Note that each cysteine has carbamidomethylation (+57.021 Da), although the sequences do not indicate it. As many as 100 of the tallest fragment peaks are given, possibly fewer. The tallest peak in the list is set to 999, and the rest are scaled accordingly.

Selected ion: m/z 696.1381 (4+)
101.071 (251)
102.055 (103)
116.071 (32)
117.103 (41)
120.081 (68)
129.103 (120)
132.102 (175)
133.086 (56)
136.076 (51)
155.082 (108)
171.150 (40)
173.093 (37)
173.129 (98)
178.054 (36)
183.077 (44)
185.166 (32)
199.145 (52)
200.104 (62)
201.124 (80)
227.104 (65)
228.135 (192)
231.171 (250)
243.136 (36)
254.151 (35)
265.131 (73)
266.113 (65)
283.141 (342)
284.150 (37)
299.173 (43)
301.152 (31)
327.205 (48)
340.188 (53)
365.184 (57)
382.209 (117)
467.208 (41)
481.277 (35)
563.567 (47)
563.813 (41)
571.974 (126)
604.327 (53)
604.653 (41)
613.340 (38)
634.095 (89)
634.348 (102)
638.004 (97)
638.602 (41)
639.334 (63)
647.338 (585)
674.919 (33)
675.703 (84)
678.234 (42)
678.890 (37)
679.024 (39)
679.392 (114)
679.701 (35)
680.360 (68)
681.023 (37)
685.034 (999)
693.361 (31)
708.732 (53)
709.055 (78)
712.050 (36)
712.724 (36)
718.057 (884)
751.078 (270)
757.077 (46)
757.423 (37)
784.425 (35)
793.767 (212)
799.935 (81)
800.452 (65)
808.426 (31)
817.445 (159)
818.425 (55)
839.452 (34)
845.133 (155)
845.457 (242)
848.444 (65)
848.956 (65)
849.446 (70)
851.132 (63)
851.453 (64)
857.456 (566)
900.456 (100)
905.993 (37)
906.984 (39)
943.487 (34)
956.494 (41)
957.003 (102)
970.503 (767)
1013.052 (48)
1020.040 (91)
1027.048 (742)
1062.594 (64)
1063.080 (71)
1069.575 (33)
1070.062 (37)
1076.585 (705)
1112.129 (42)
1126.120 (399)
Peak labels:
| m/z | ion |
|---|---|
| 132.102 | y1 +L |
| 231.171 | y2 +V |
| 848.956 | y15++ |
| 243.136 | b2 +LE |
| 799.935 | b13++ |
| 857.456 | b14++ +D |
| 571.974 | b14+++ |
| 905.993 | b15++ +P |
| 604.327 | b15+++ |
| 970.503 | b16++ +E |
| 647.338 | b16+++ |
| 1027.048 | b17++ +I |
| 685.034 | b17+++ |
| 1076.585 | b18++ +V |
| 718.057 | b18+++ |
| 1126.120 | b19++ +V |
| 751.078 | b19+++ |
| 793.767 | b20+++ +Q |
| 817.445 | b21+++ +A |
| 851.132 | b22+++ +T |
| 848.444 | b14-H2O++ |
| 155.082 | internal-AT-H2O |
| 171.150 | internal-VV-CO |
| 173.093 | internal-AT |
| 173.129 | internal-TV-CO |
| 199.145 | internal-VV |
| 200.104 | internal-QA |
| 201.124 | internal-TV |
| 227.104 | internal-PE |
| 228.135 | internal-VQ |
| 283.141 | internal-QAT-H2O |
| 299.173 | internal-VQA |
| 301.152 | internal-QAT |
| 327.205 | internal-VVQ |
| 340.188 | internal-PEI |
| 101.071 | immonium Q |
| 102.055 | immonium E |
Shortlist: {"LELRMVQSKRDIEDPEIVVQATVL": "99%"}
Mods: none
Formula: C121H209N33O39S
Calculated monoisotopic mass: 2780.5106 Da
Mass error: +4.6 ppm
Explained intensity: 70%
Bond coverage: 13 of 23
Protein's organism: Homo sapiens
Measured neutral mass: 2780.523 Da
Residues whose order the peaks leave open: L1-E2, L3-K9, R10-E13

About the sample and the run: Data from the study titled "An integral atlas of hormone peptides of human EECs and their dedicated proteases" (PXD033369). The sample was sourced from Homo sapiens. Conditions of this sample: genotype: wild type. Data were acquired on peptides that had not been treated with a protease. For these measurements the instrument was Orbitrap Exploris 480.